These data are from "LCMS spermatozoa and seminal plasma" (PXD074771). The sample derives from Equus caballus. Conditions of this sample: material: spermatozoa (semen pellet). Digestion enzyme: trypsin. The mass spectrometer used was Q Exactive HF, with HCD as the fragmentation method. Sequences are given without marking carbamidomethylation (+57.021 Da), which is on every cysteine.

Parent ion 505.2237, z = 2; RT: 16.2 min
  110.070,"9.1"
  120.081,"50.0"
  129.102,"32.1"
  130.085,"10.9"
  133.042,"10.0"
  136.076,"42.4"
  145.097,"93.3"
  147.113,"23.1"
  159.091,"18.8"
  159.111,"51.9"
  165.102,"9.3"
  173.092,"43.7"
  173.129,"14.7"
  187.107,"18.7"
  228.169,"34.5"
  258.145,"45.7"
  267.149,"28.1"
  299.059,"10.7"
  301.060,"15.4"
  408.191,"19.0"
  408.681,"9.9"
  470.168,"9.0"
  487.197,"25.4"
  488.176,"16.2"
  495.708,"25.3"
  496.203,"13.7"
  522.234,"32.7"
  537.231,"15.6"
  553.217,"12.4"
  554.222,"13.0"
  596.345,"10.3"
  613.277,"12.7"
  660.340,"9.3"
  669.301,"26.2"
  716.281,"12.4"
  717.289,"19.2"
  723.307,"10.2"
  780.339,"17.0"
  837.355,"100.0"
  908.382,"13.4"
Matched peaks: 147.11 -> y1 +K, 408.19 -> y3 +CT, 537.23 -> y4 +E, 723.31 -> y5 +W, 780.34 -> y6 +G, 837.36 -> y7 +G, 908.38 -> y8 +A, 173.09 -> b2 +TA, 129.10 -> y1-18, 130.09 -> y1-17, 145.10 -> a2, 133.04 -> imm. C(cam), 159.09 -> imm. W
Sequences that fit: {"TAGGWECTK": 0.99}
Mods: only the fixed ones
Molecular formula: C42H64N12O15S
Precursor error: -0.6 ppm
Bonds covered: 7 of 8
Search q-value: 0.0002
Protein's organism: Equus caballus
Observed mass: 1008.433 Da
Residues the ladder does not order: C7-T8